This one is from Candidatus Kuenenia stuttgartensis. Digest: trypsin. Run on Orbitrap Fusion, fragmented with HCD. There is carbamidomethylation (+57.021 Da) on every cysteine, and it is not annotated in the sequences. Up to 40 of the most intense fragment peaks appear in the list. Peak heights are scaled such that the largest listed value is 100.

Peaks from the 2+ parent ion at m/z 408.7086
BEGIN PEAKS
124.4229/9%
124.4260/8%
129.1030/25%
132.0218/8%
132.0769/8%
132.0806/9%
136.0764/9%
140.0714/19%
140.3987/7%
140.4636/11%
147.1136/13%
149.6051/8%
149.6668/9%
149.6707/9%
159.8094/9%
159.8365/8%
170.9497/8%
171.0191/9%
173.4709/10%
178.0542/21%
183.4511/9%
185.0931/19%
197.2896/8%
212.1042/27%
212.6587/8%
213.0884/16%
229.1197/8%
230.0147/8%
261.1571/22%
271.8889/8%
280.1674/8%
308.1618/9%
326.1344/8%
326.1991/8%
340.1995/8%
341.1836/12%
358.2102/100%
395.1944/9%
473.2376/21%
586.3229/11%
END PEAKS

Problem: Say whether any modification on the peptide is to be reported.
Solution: None to report.

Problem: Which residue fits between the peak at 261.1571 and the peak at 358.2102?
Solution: Between the peaks lies a gap of 97.0531, matching proline (P), for which the residue mass is 97.0528.

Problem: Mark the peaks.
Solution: y1 +K = 147.11, y2 +N = 261.16, y3 +P = 358.21, y4 +D = 473.24, y5 +L = 586.32, y1-18 = 129.10, y3-18 = 340.20, y3-17 = 341.18, b2-18 = 213.09

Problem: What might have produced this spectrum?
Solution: ETLDPNK 99%